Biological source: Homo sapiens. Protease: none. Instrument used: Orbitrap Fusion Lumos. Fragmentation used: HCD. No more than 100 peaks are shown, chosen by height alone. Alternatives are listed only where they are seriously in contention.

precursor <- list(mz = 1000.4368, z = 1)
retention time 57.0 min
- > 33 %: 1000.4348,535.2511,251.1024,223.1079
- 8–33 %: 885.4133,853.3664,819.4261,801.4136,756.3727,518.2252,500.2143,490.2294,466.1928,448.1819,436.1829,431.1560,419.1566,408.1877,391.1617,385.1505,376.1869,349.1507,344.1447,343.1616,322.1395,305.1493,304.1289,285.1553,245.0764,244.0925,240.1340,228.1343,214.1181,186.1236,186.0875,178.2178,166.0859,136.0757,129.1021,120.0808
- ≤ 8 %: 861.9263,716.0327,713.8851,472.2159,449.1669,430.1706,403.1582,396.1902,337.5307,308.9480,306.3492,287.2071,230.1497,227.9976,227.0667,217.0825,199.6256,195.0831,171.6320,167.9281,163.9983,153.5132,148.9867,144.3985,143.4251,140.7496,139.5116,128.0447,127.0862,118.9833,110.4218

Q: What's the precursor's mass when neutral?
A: 999.430 Da, found by subtracting 1.00728 from the m/z and multiplying the difference by 1.

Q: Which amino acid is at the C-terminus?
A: Phenylalanine [F].

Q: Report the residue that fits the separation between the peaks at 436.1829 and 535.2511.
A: A residue mass of 99.0684, that of valine (V), matches the observed gap of 99.0682.

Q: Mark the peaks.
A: 1000.4348 precursor | 251.1024 b2 | 223.1079 y2 | 535.2511 b5 | 436.1829 b4 | 448.1819 y4-H2O | 322.1395 b3 | 285.1553 internal ANV | 518.2252 b5-NH3 | 466.1928 y4 | 343.1616 internal VQD | 408.1877 a4 | 120.0808 imm(F) | 136.0757 imm(Y) | 166.0859 y1 | 349.1507 internal YAN | 419.1566 b4-NH3 | 449.1669 y4-NH3

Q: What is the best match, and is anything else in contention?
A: {"SYANVQDGF": "99%"}

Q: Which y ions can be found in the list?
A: y1, y2 and y4.

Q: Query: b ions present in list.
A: b2, b3, b4 and b5.

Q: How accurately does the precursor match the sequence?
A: With a calculated m/z of 1000.4371, the error comes to -0.3 ppm.

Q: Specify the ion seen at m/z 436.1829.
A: mz=436.1829; ion=b4; description=the first 4 residues (SYAN), charge 1+